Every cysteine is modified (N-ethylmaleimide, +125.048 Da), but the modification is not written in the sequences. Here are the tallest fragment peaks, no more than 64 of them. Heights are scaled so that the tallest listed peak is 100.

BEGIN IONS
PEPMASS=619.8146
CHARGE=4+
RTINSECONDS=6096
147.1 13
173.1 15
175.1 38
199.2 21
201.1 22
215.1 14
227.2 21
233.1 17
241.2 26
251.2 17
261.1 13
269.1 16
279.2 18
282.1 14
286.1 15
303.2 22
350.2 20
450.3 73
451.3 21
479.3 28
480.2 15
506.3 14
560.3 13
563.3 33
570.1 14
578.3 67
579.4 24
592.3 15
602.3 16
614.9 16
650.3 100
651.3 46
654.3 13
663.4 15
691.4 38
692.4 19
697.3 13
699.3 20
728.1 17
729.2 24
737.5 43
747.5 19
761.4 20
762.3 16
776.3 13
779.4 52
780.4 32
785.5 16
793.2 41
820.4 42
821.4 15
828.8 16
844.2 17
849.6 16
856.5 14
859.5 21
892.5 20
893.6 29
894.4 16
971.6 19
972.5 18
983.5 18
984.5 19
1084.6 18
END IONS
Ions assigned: 175.1: y1 | 251.2: a2 | 279.2: b2 | 282.1: y4++ | 303.2: y2 | 350.2: b3 | 450.3: y3 | 451.3: y3 M+1 | 479.3: b4 | 560.3: b5-H2O | 563.3: y4 | 578.3: b5 | 579.4: b5 M+1 | 650.3: y5 | 651.3: y5 M+1 | 663.4: a6 | 691.4: b6 | 692.4: b6 M+1 | 697.3: y11++ | 729.2: b12++ | 747.5: y12++ | 761.4: y6-H2O | 779.4: y6 | 780.4: y6 M+1 | 793.2: b13++ | 820.4: b7 | 821.4: b7 M+1 | 828.8: y13++ | 849.6: b14++ | 892.5: y7 | 893.6: y14++ | 983.5: b8 | 1084.6: b9
Potential peptides:
  [+42.0106]-HVAEVLEYTKDEQLESLFQR 75%
Observed mass: 2475.229 Da

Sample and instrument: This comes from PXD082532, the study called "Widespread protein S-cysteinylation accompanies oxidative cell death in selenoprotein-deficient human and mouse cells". The study's record names Homo sapiens and Mus musculus. The study asks whether disrupting selenocysteine metabolism upstream of GPX4 drives oxidative cell death, measuring protein S-cysteinylation. PSTK-knockout human HT-1080 cells and Txnrd1-knockout mouse Pfa1 cells were treated with or without buthionine sulfoximine to deplete glutathione, in the presence of liproxstatin-1, and cysteinylated, NEM-capped and unmodified cysteines were quantified in the same run. Experimental condition: extract: in-gel tryptic digest. Enzyme used for proteolysis: trypsin. Instrument: Orbitrap Fusion Lumos (fragmentation by HCD). Expect fragment mass errors of up to 0.5 m/z.